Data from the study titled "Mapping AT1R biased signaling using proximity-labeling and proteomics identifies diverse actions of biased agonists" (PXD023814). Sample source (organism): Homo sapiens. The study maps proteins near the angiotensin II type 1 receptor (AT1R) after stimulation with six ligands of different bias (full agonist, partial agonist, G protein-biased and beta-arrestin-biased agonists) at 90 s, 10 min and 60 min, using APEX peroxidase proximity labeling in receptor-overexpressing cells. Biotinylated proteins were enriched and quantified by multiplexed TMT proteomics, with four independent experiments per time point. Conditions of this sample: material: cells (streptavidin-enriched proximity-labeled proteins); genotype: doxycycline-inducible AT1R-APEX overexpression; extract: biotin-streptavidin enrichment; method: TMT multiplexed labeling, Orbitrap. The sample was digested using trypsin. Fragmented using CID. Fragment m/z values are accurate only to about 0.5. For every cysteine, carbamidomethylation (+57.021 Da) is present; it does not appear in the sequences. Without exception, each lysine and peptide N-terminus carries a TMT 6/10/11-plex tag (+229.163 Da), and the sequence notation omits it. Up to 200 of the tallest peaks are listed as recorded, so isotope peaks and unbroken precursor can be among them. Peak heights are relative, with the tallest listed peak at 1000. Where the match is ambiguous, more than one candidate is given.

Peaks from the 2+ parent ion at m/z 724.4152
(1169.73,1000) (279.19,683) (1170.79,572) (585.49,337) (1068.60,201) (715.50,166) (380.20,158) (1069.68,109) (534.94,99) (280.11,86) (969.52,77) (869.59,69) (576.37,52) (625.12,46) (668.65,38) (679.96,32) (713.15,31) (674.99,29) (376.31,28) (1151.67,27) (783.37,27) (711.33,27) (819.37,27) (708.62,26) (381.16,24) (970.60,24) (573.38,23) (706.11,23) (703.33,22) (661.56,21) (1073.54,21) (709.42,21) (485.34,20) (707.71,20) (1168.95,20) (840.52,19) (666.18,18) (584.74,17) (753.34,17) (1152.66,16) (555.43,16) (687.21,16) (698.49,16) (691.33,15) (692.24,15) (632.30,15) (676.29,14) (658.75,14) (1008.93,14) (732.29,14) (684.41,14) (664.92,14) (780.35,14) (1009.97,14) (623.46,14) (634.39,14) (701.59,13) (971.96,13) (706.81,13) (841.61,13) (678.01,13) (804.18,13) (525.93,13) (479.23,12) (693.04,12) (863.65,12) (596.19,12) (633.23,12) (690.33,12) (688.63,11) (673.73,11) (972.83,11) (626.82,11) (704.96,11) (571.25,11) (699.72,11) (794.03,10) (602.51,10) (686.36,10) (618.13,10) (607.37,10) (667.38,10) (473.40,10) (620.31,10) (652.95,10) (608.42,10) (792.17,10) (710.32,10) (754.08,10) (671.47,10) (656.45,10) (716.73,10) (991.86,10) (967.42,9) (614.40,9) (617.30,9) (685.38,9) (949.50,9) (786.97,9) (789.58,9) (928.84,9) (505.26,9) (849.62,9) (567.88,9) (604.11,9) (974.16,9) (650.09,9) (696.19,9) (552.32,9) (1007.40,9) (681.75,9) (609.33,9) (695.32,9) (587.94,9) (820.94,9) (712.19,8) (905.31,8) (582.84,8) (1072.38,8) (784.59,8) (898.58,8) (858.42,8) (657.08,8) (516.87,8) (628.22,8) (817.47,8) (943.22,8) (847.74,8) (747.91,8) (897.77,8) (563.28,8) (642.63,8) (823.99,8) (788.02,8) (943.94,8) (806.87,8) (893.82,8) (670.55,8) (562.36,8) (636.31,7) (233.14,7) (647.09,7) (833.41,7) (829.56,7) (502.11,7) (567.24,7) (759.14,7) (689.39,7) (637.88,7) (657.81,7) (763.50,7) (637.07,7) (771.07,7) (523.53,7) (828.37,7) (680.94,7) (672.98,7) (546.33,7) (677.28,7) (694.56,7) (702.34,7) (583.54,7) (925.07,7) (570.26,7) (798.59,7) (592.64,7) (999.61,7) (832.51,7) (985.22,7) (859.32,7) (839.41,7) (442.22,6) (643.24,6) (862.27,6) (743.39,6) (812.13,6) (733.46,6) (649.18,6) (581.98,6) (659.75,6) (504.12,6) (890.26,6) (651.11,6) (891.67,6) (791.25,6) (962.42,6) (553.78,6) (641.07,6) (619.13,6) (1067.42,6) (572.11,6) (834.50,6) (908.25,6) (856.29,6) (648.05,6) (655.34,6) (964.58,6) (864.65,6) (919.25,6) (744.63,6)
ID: VLLLDGEVTPY - 0.99
Formula: C65[13C]4H111N12[15N]O20 | Precursor mass error: -1.0 ppm | Share of listed intensity explained: 55% | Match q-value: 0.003 | Protein match: Plasma membrane calcium-transporting ATPase 4 (ATP2B4, P23634) | Protein positions: 1202-1212
Marked peaks: 279.19 y(2) | 380.20 y(3) | 668.65 b(4) | 783.37 b(5) | 969.52 b(7) | 1068.60 b(8) | 1169.73 b(9) | 1151.67 b(9)-18 | 715.50 prec-18(2+) | 381.16 y(3) M+1 | 970.60 b(7) M+1 | 1069.68 b(8) M+1 | 1152.66 b(9)-18 M+1 | 1170.79 b(9) M+1